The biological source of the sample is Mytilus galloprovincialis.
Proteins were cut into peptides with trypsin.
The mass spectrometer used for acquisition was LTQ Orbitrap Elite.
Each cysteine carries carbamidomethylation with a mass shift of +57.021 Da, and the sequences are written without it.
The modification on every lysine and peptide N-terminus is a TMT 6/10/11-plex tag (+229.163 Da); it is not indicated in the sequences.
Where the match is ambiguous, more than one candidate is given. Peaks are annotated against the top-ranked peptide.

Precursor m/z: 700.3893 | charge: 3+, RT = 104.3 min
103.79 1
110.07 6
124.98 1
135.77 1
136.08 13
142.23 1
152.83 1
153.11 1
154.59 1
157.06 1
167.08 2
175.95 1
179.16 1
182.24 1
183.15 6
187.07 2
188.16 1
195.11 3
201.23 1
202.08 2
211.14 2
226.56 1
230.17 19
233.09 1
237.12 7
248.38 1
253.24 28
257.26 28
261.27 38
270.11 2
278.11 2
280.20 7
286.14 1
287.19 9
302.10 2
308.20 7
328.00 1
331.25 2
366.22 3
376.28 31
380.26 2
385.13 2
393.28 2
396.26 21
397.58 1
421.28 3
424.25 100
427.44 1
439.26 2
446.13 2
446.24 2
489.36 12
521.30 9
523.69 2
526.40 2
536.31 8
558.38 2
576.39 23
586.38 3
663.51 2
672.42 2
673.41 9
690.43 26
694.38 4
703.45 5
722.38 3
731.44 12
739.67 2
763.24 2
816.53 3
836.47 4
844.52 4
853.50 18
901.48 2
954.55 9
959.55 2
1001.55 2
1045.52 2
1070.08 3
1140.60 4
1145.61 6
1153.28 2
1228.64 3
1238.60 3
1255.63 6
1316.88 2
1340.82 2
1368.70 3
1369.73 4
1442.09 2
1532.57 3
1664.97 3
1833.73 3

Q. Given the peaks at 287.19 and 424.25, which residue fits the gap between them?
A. The gap comes to 137.06. The residue that fits is histidine (H), residue mass 137.06.

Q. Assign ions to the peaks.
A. 376.28 y1 +K; 489.36 y2 +I; 576.39 y3 +S; 690.43 y4 +N; 853.50 y5 +Y; 954.55 y6 +T; 1140.60 y8 +GE; 1255.63 y9 +D; 1368.70 y10 +I; 287.19 b1 +G; 424.25 b2 +H; 521.30 b3 +P; 731.44 b5 +PI; 366.22 b5²⁺; 844.52 b6 +I; 959.55 b7 +D; 1145.61 b9 +GE; 558.38 y3-H2O; 672.42 y4-H2O; 673.41 y4-NH3; 836.47 y5-NH3; 1238.60 y9-NH3; 1228.64 b10-H2O; 396.26 a2; 703.45 a5; 816.53 a6; 183.15 internal PI-CO; 187.07 internal GE; 195.11 internal PP; 202.08 internal NS; 211.14 internal PI; 278.11 internal YN; 286.14 internal IDG; 302.10 internal DGE; 308.20 internal PPI; 421.28 internal PPII; 439.26 internal PIID; 536.31 internal PPIID; 110.07 H immonium; 136.08 Y immonium; 230.17 whole tag

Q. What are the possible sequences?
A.
1. GHPPIIDGETYNSIK	99%

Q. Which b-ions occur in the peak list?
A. b1, b2, b3, b5, b6, b7 and b9.

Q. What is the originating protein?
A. Nuclear migration protein nudC (MGAL_10B074680, A0A8B6GXZ3), residues 215 to 229.